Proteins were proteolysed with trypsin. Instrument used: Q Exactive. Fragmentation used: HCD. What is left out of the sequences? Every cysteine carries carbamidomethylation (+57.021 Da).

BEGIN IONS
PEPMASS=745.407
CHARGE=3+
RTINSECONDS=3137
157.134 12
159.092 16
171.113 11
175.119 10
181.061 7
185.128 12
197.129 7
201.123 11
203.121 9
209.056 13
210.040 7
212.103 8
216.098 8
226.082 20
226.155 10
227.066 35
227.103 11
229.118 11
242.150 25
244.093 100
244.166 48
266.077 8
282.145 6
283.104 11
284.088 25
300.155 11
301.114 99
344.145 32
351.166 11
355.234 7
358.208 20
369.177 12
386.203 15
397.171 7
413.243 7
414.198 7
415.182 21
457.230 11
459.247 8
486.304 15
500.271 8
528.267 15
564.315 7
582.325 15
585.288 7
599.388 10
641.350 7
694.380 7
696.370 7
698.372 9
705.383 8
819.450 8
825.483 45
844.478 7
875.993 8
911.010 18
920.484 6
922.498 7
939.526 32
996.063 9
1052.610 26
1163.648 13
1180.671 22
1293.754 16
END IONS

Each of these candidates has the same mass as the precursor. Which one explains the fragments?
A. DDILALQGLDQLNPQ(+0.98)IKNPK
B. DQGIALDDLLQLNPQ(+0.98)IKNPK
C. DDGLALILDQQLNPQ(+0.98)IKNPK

Choice B, DQGIALDDLLQLNPQ(+0.98)IKNPK.

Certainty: very likely
Peaks accounted for: 244.093 b2 | 301.114 b3 | 244.166 y2 | 825.483 y7 | 227.066 b2-NH3 | 344.145 int LDD | 939.526 y8 | 1052.610 y9 | 284.088 b3-NH3 | 242.150 int LQ | 1180.671 y10 | 415.182 int ALDD | 226.082 b2-H2O | 358.208 y3 | 911.010 y16²⁺ | 1293.754 y11 | 582.325 y10-NH3²⁺ | 386.203 a4 | 486.304 y4 | 1163.648 y10-NH3 | 185.128 int IA | 157.134 int IA-CO | 201.123 int LD-CO | 300.155 int ALD | 171.113 int GI | 229.118 int LD | 283.104 b3-H2O | 227.103 int PQ(+0.98) | 457.230 int LDDL | 599.388 y5 | 226.155 y2-H2O | 996.063 y18²⁺ | 212.103 int NP | 216.098 a2 | 414.198 b4 | 397.171 b4-NH3 | 355.234 int LLQ | 413.243 y7²⁺ | 922.498 y8-NH3